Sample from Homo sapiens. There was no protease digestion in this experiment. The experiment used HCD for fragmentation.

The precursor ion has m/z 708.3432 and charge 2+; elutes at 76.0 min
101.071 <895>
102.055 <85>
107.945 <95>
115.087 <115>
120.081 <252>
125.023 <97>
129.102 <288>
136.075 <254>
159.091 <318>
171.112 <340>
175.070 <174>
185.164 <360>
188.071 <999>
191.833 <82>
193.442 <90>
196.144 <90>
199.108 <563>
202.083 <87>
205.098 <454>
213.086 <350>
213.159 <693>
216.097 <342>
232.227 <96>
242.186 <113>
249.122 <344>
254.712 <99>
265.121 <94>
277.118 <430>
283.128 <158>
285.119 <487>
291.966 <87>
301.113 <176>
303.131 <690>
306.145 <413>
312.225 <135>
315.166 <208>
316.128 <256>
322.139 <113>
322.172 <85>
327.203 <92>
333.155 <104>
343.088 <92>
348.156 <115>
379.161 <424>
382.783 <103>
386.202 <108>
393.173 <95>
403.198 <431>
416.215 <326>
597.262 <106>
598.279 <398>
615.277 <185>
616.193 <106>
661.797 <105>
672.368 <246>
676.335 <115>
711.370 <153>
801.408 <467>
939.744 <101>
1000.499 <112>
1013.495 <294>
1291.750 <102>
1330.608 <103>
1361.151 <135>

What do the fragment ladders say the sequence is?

The precursor m/z of 708.3432 at charge 2+ translates to a neutral mass of 1414.672 Da.

y ladder as read from the C-terminus, with water plus a proton (19.018) as the base:
y1 205.098: +186.080 = W
y2 306.145: +101.047 = T
y3 403.198: +97.053 = P
y5 615.277: +212.079 = perhaps D + P (order unknown)
Spacing between the final y ion and MH+: 800.40 = a gap that this step does not resolve

Beginning at a proton (1.007), read the b ions from the N-terminus:
b2 175.070: +174.063 = perhaps A + C, or S + S (order unknown)
b3 303.131: +128.061 = Q
b4 416.215: +113.084 = L/I
b6 672.368: +256.153 = perhaps K + Q (order unknown)
b7 801.408: +129.040 = E
b9 1013.495: +212.087 = perhaps D + P (order unknown)
What is left from the last b ion to MH+ less water: 384.17 = a gap that this step does not resolve

Sequence with mass gaps: [174.063]QL[256.153]E[212.087]PTW. I and L are not distinguished.

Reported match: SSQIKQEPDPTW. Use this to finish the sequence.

Gap 174.063 -> SS (174.064)
Gap 256.153 -> KQ (256.154)
Gap 212.087 -> PD (212.080)
Total: 1414.673 Da calculated, 1414.672 Da from the precursor.

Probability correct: 99%
Fragment ions: 101.071 (imm(Q)), 102.055 (imm(E)), 159.091 (imm(W)), 175.070 (b2), 205.098 (y1), 285.119 (b3-H2O), 303.131 (b3), 306.145 (y2), 386.202 (int KQE), 403.198 (y3), 416.215 (b4), 597.262 (y5-H2O), 615.277 (y5), 672.368 (b6), 801.408 (b7), 1013.495 (b9)